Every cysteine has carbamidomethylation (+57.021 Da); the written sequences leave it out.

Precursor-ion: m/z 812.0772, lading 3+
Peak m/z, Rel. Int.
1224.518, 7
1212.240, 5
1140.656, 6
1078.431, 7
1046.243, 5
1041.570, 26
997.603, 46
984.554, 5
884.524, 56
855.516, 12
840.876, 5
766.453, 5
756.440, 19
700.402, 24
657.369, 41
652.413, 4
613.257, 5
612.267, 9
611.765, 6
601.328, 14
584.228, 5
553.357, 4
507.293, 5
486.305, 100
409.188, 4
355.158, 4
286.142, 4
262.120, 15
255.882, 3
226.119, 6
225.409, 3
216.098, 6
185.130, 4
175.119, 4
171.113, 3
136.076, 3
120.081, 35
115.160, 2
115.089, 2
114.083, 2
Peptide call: TNPQENDMFFNVIAIVDPLTR (90%)
Formula: C108H168N28O34S | Theoretical neutral mass: 2433.1998 Da | Mass error: +4.1 ppm | Matched intensity: 61% | Cleavages seen: 8 of 20 | Protein: UDP-glucose:glycoprotein glucosyltransferase 2 (UGGT2, Q9NYU1) | Species: Homo sapiens | Measured neutral mass: 2433.210 Da | Order taken from the database: T1-N2, P3-F10, N11-V12, A14-I15, P18-T20
Annotation:
F immonium 120.081
y1 175.119
internal IA 185.130
b2 216.098
internal PQ 226.119
internal FN 262.120
internal FFN 409.188
y4 486.305
y5 601.328
y6 700.402
y8 884.524
y9 997.603
b10 1224.518

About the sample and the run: The sample was sourced from Homo sapiens. Peptides were produced with trypsin as the protease. Fragmentation technique: HCD.